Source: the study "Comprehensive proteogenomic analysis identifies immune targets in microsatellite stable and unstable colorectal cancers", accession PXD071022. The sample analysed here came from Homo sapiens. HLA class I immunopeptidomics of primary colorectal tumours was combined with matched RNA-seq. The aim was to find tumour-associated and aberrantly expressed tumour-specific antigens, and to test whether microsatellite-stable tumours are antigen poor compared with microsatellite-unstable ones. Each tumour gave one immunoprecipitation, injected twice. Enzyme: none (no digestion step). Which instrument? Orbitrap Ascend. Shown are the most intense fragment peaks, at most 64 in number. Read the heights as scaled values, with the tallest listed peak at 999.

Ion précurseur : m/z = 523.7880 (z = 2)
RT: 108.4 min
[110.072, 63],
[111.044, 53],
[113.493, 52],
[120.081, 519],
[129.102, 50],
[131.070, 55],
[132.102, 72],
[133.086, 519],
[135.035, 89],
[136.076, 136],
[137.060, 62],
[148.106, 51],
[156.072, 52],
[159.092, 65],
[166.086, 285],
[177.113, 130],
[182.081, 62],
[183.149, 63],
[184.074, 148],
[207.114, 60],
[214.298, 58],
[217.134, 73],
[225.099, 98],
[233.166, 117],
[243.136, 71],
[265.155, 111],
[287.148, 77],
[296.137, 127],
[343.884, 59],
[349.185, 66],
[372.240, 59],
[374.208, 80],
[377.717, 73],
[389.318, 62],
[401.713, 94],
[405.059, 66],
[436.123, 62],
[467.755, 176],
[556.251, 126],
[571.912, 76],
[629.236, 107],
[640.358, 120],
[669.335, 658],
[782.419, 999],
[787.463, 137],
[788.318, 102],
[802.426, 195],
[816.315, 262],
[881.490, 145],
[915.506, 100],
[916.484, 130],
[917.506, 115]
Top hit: SHAPYLLVF
Probability correct: 99%
Calculated mass: 1045.5597 Da; Cleavages seen: 6 of 8; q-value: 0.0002; Observed mass: 1045.561 Da
Peak identities:
166.09 y1
265.16 y2
225.10 b2
296.14 b3
556.25 b5
669.34 b6
782.42 b7
881.49 b8
374.21 PYL internal
110.07 immonium H
120.08 immonium F
136.08 immonium Y